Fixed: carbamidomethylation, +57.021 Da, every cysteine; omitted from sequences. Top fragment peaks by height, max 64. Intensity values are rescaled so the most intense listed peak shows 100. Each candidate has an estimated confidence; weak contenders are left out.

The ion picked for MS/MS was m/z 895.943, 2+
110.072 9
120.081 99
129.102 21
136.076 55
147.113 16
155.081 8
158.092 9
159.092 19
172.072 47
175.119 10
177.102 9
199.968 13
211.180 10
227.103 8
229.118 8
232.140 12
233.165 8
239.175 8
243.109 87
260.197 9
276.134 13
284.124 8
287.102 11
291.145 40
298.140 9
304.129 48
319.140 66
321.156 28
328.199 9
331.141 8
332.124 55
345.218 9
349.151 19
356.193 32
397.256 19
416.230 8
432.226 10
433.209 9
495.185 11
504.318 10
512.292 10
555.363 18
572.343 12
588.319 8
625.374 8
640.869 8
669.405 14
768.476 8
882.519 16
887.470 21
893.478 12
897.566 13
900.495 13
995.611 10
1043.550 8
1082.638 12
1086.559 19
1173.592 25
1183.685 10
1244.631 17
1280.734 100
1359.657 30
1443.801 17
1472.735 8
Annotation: 147.113 [y1+ +K], 260.197 [y2+ +I], 397.256 [y3+ +H], 625.374 [y5+ +LD], 900.495 [y7+ +FQ], 1086.559 [y9+ +GE], 1173.592 [y10+ +S], 1244.631 [y11+ +A], 1359.657 [y12+ +D], 1472.735 [y13+ +I], 172.072 [b2+ +(carb)-AG], 319.140 [b3+ +F], 432.226 [b4+ +I], 129.102 [y1-H2O+], 291.145 [a3+], 433.209 [internal GFID], 110.072 [immonium H], 120.081 [immonium F]
Peptide: (carb)-AGFIDASGEFQLDHIK
ID confidence: fair
Other candidates: none found

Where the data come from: The sample analysed here came from Tenebrio molitor. Experimental condition: material: ovary; time: 1 days post-eclosion. The sample was digested using trypsin. These are HCD spectra acquired on Q Exactive HF.